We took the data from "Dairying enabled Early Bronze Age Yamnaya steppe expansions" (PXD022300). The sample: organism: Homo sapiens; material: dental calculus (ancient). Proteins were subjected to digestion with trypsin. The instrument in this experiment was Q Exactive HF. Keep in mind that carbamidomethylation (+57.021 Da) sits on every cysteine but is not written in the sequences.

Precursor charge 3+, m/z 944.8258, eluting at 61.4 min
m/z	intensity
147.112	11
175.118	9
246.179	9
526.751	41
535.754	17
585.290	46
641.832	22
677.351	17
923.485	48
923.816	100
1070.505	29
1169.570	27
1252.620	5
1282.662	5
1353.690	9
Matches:
1. SVRPN(deam)DEVTAVLAVQTELKECM(ox)VVK: 0.75
2. something unlisted: 0.25
Assignments: 923.82 = p-CH4SO³⁺ 13C; 923.49 = p-CH4SO³⁺; 585.29 = b11²⁺; 526.75 = b10-H2O²⁺; 1070.51 = b10; 1169.57 = b11; 641.83 = b12²⁺; 677.35 = b13²⁺; 535.75 = b10²⁺; 147.11 = y1; 1353.69 = b13; 246.18 = y2; 1252.62 = y10; 1282.66 = b12